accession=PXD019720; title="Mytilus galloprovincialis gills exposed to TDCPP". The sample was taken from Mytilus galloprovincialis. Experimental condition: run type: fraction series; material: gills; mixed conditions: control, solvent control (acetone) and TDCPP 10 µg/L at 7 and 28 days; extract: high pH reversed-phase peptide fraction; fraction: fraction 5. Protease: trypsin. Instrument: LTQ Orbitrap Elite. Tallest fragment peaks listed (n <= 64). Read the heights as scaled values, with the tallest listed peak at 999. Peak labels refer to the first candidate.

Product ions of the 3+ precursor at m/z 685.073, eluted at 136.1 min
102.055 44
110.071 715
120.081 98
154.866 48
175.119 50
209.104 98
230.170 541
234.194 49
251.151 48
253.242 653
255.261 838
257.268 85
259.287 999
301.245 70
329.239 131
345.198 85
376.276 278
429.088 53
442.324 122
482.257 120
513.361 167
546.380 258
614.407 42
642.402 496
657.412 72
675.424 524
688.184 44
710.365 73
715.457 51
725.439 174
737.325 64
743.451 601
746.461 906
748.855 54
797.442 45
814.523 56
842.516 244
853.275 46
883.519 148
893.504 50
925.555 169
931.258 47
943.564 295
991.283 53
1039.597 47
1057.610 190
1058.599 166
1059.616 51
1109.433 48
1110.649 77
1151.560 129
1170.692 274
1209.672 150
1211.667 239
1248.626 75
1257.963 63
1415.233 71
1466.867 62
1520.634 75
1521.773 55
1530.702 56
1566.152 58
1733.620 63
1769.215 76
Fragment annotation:
mz,ion
746.461,y5
110.071,H immonium
743.451,b5
230.170,intact tag
675.424,y4
642.402,b4
943.564,b7
376.276,y1
1170.692,b9
546.380,y3
842.516,b6
1057.610,b8
725.439,b5-H2O
925.555,b7-H2O
513.361,b3
883.519,y6
329.239,b1
442.324,b2
209.104,internal HA
1110.649,y8
657.412,y4-H2O
301.245,a1
814.523,a6
715.457,a5
251.151,internal LH
1039.597,b8-H2O
797.442,y13-H2O++
102.055,E immonium
614.407,a4
Possible sequences: {"(tmt)-VLAETVTNLHAEGLK(tmt)": "99%"}
Elemental formula: C86[13C]8H159N21[15N]2O27 | Calculated mass: 2052.1985 Da | Protein: Dynein heavy chain, axonemal (MGAL_10B071738, A0A8B6E1I1) | Precursor neutral mass: 2052.197 Da | Order not fixed by the main ion series: G13-L14